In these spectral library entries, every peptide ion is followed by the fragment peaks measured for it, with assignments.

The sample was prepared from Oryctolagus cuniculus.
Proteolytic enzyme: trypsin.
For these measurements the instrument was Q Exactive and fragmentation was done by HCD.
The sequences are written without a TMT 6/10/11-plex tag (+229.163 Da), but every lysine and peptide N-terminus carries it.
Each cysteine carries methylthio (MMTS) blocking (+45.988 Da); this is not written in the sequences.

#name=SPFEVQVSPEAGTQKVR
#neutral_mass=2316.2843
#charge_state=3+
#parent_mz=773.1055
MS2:
Masse 101.071, Int. 31 Imm-Q | Masse 102.055, Int. 11 Imm-E | Masse 144.682, Int. 10 | Masse 145.319, Int. 10 | Masse 152.232, Int. 11 | Masse 173.149, Int. 19 | Masse 173.407, Int. 12 | Masse 175.119, Int. 33 y1
Masse 189.817, Int. 11 | Masse 228.134, Int. 14 int. VQ | Masse 228.721, Int. 18 | Masse 230.170, Int. 74 cleaved tag | Masse 235.046, Int. 13 | Masse 245.128, Int. 12 int. PF | Masse 289.207, Int. 15 a1 | Masse 298.140, Int. 14 int. PEA
Masse 317.202, Int. 32 b1 | Masse 374.171, Int. 24 int. PFE | Masse 384.464, Int. 12 | Masse 432.623, Int. 11 | Masse 495.307, Int. 12 | Masse 530.347, Int. 15 | Masse 561.319, Int. 18 b3 | Masse 607.855, Int. 19 y9++
Masse 645.470, Int. 14 | Masse 651.373, Int. 15 y10++ | Masse 651.874, Int. 16 y10++ isotope | Masse 666.167, Int. 11 | Masse 690.366, Int. 100 b4 | Masse 789.431, Int. 42 b5 | Masse 790.167, Int. 13 | Masse 910.015, Int. 15
Masse 917.490, Int. 35 b6 | Masse 988.614, Int. 15 y7 | Masse 1002.050, Int. 17 | Masse 1081.580, Int. 18 | Masse 1214.701, Int. 60 y9 | Masse 1301.737, Int. 23 y10 | Masse 1373.139, Int. 15 | Masse 1510.513, Int. 13
Masse 1555.454, Int. 13 | Masse 1742.254, Int. 14 | Masse 1893.995, Int. 14 | Masse 2153.462, Int. 21
Match confidence: 99%

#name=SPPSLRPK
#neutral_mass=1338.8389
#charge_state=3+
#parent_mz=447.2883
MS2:
Masse 100.097, Int. 6 | Masse 102.055, Int. 5 | Masse 110.072, Int. 25 | Masse 112.087, Int. 16 Imm-R-NH3 | Masse 115.087, Int. 19 | Masse 120.081, Int. 5 | Masse 136.076, Int. 26 | Masse 157.097, Int. 6
Masse 173.150, Int. 12 | Masse 175.119, Int. 7 | Masse 175.157, Int. 6 | Masse 186.153, Int. 8 | Masse 186.737, Int. 4 | Masse 193.634, Int. 33 | Masse 207.631, Int. 7 | Masse 230.170, Int. 100 cleaved tag
Masse 237.168, Int. 8 y2++ | Masse 248.180, Int. 13 | Masse 253.166, Int. 6 | Masse 263.555, Int. 5 | Masse 287.191, Int. 7 | Masse 289.207, Int. 14 a1 | Masse 317.202, Int. 47 b1 | Masse 322.187, Int. 10
Masse 330.232, Int. 7 | Masse 358.229, Int. 14 | Masse 376.275, Int. 25 y1 | Masse 384.243, Int. 8 | Masse 434.266, Int. 16 b6++ | Masse 436.054, Int. 5 | Masse 459.246, Int. 7 | Masse 463.802, Int. 9 y6++
Masse 473.328, Int. 79 y2 | Masse 476.112, Int. 5 | Masse 491.799, Int. 7 | Masse 493.296, Int. 8 b3-H2O | Masse 506.310, Int. 5 | Masse 512.328, Int. 50 y7++ | Masse 521.294, Int. 11 | Masse 537.962, Int. 5
Masse 555.846, Int. 7 | Masse 570.345, Int. 9 a4 | Masse 578.357, Int. 5 | Masse 580.326, Int. 5 b4-H2O | Masse 584.356, Int. 8 | Masse 591.374, Int. 5 | Masse 591.863, Int. 9 | Masse 592.325, Int. 7
Masse 592.366, Int. 14 | Masse 592.868, Int. 38 | Masse 598.339, Int. 26 b4 | Masse 612.402, Int. 6 y3-NH3 | Masse 645.790, Int. 5 | Masse 711.423, Int. 5 b5 | Masse 735.440, Int. 8 | Masse 790.304, Int. 6
Masse 852.506, Int. 5 | Masse 867.517, Int. 5 b6 | Masse 868.526, Int. 7 | Masse 869.228, Int. 5 | Masse 909.568, Int. 7 y6-NH3 | Masse 926.598, Int. 6 y6 | Masse 1029.612, Int. 14 | Masse 1045.240, Int. 6
Match confidence: 99%

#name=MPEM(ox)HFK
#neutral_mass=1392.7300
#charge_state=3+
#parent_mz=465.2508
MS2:
Masse 108.056, Int. 2 | Masse 110.071, Int. 100 Imm-H | Masse 111.068, Int. 1 | Masse 120.081, Int. 7 Imm-F | Masse 167.093, Int. 1 | Masse 167.111, Int. 2 | Masse 173.149, Int. 1 | Masse 176.082, Int. 1
Masse 181.109, Int. 2 | Masse 188.160, Int. 1 | Masse 193.108, Int. 4 | Masse 199.107, Int. 2 int. PE-CO | Masse 221.103, Int. 4 | Masse 227.102, Int. 4 int. PE | Masse 230.170, Int. 24 cleaved tag | Masse 257.139, Int. 3 int. HF-CO
Masse 273.212, Int. 6 | Masse 285.134, Int. 3 int. HF | Masse 310.139, Int. 2 | Masse 330.704, Int. 11 y3++ | Masse 331.255, Int. 1 | Masse 333.215, Int. 9 a1 | Masse 335.675, Int. 1 | Masse 360.207, Int. 1
Masse 361.210, Int. 31 b1 | Masse 363.710, Int. 1 | Masse 372.224, Int. 2 | Masse 374.137, Int. 1 int. PEM(ox) | Masse 375.273, Int. 1 | Masse 376.275, Int. 27 y1 | Masse 381.202, Int. 1 | Masse 390.206, Int. 5
Masse 404.203, Int. 1 | Masse 415.238, Int. 1 | Masse 422.206, Int. 1 | Masse 443.917, Int. 5 p-CH4SO+++ | Masse 458.262, Int. 2 b2 | Masse 485.270, Int. 2 | Masse 501.305, Int. 2 | Masse 523.343, Int. 42 y2
Masse 559.310, Int. 10 a3 | Masse 587.305, Int. 27 b3 | Masse 642.346, Int. 3 | Masse 644.326, Int. 1 | Masse 660.403, Int. 4 y3 | Masse 670.342, Int. 14 b4-CH4SO | Masse 734.342, Int. 2 b4 | Masse 743.440, Int. 2 y4-CH4SO
Masse 779.411, Int. 1
Match confidence: 99%

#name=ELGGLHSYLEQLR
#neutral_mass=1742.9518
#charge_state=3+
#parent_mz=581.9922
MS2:
Masse 101.846, Int. 2 | Masse 102.055, Int. 2 Imm-E | Masse 110.072, Int. 100 Imm-H | Masse 112.087, Int. 2 Imm-R-NH3 | Masse 116.071, Int. 2 | Masse 131.438, Int. 1 | Masse 131.705, Int. 2 | Masse 136.076, Int. 2 Imm-Y
Masse 158.092, Int. 3 y1-NH3 | Masse 175.119, Int. 12 y1 | Masse 179.093, Int. 2 | Masse 197.128, Int. 2 | Masse 198.201, Int. 1 | Masse 223.108, Int. 2 | Masse 225.098, Int. 3 int. HS | Masse 230.170, Int. 3 cleaved tag
Masse 240.097, Int. 3 | Masse 242.754, Int. 1 | Masse 271.176, Int. 2 y2-NH3 | Masse 277.154, Int. 1 int. YL | Masse 288.202, Int. 2 y2 | Masse 324.594, Int. 2 | Masse 331.218, Int. 2 a1 | Masse 353.994, Int. 1
Masse 359.212, Int. 6 b1 | Masse 371.191, Int. 2 int. LEQ | Masse 381.224, Int. 2 | Masse 399.234, Int. 2 y3-NH3 | Masse 404.748, Int. 2 | Masse 416.261, Int. 4 y3 | Masse 418.744, Int. 4 b6++ | Masse 453.255, Int. 4 b7-H2O++
Masse 462.261, Int. 5 b7++ | Masse 472.296, Int. 2 b2 | Masse 513.355, Int. 2 | Masse 520.792, Int. 2 | Masse 523.273, Int. 2 y8++ | Masse 529.317, Int. 6 b3 | Masse 531.534, Int. 2 | Masse 539.678, Int. 1
Masse 545.304, Int. 4 y4 | Masse 558.343, Int. 3 a4 | Masse 575.987, Int. 2 p-H2O+++ | Masse 586.339, Int. 32 b4 | Masse 658.387, Int. 4 y5 | Masse 671.428, Int. 18 a5 | Masse 699.422, Int. 13 b5 | Masse 790.082, Int. 3
Masse 821.450, Int. 8 y6 | Masse 908.482, Int. 16 y7 | Masse 918.464, Int. 2 | Masse 1318.276, Int. 2 | Masse 1381.818, Int. 2
Match confidence: 99%

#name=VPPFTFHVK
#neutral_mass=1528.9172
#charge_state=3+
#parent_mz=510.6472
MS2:
Masse 101.277, Int. 2 | Masse 103.055, Int. 4 | Masse 108.307, Int. 2 | Masse 110.072, Int. 100 Imm-H | Masse 112.128, Int. 2 | Masse 116.454, Int. 2 | Masse 120.081, Int. 62 Imm-F | Masse 138.066, Int. 4
Masse 153.955, Int. 2 | Masse 171.522, Int. 2 | Masse 176.160, Int. 3 | Masse 182.535, Int. 2 | Masse 191.406, Int. 2 | Masse 199.652, Int. 5 | Masse 203.514, Int. 2 | Masse 205.428, Int. 2
Masse 209.139, Int. 10 int. HV-CO | Masse 213.649, Int. 18 | Masse 217.133, Int. 4 | Masse 221.852, Int. 3 | Masse 227.585, Int. 2 | Masse 230.170, Int. 37 cleaved tag | Masse 237.134, Int. 6 int. HV | Masse 262.175, Int. 9
Masse 285.134, Int. 4 int. FH | Masse 301.243, Int. 19 a1 | Masse 301.321, Int. 2 | Masse 306.705, Int. 17 y3++ | Masse 328.165, Int. 3 | Masse 328.235, Int. 3 | Masse 329.238, Int. 68 b1 | Masse 342.181, Int. 5 int. PPF
Masse 376.276, Int. 49 y1 | Masse 380.239, Int. 4 y4++ | Masse 399.202, Int. 3 | Masse 399.237, Int. 3 | Masse 415.233, Int. 3 | Masse 422.498, Int. 2 | Masse 425.216, Int. 7 | Masse 426.290, Int. 9 b2
Masse 443.228, Int. 9 int. PPFT | Masse 474.341, Int. 3 | Masse 475.344, Int. 53 y2 | Masse 518.275, Int. 3 | Masse 546.270, Int. 3 | Masse 562.301, Int. 7 | Masse 601.348, Int. 5 y8++ | Masse 612.402, Int. 18 y3
Masse 642.416, Int. 3 a4 | Masse 670.411, Int. 7 b4 | Masse 753.447, Int. 5 b5-H2O | Masse 759.470, Int. 5 y4 | Masse 771.457, Int. 8 b5 | Masse 790.077, Int. 3 | Masse 890.529, Int. 5 a6 | Masse 918.526, Int. 3 b6
Masse 987.963, Int. 2 | Masse 1148.220, Int. 3 | Masse 1294.449, Int. 3 | Masse 1461.040, Int. 3
Match confidence: 99%